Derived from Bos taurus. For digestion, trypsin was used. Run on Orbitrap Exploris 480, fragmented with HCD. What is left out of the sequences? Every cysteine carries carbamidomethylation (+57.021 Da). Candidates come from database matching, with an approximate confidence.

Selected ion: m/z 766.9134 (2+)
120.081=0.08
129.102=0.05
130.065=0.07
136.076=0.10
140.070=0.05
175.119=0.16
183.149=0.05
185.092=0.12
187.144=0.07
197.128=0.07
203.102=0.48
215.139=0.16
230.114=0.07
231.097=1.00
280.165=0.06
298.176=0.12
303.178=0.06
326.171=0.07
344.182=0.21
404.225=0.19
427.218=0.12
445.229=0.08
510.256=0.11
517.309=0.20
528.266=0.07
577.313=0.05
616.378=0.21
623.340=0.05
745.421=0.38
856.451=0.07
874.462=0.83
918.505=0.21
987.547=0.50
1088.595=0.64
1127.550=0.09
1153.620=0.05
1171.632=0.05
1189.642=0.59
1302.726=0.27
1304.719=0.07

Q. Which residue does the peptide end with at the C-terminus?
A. Arginine, written R.

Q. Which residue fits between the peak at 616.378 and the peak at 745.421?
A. The difference is 129.043, which corresponds to glutamate (E), residue mass 129.043.

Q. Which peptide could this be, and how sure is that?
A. TELTTLEEVLTQR, probability 99%

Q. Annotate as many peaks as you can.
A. 175.12 = y(1)+; 187.14 = LT-CO internal; 197.13 = LT-H2O internal; 203.10 = a(2)+; 215.14 = LT internal; 230.11 = TQ internal; 231.10 = b(2)+; 303.18 = y(2)+; 326.17 = b(3)-H2O+; 344.18 = b(3)+; 404.23 = y(3)+; 427.22 = b(4)-H2O+; 445.23 = b(4)+; 517.31 = y(4)+; 528.27 = b(5)-H2O+; 616.38 = y(5)+; 745.42 = y(6)+; 856.45 = y(7)-H2O+; 874.46 = y(7)+; 987.55 = y(8)+; 1088.60 = y(9)+; 1171.63 = y(10)-H2O+; 1189.64 = y(10)+; 1302.73 = y(11)+

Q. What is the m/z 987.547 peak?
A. For m/z 987.547, the assignment is y(8)+: the last 8 residues (LEEVLTQR), charge 1+.

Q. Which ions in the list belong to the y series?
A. y1, y2, y3, y4, y5, y6, y7, y8, y9, y10 and y11.

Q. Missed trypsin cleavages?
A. No.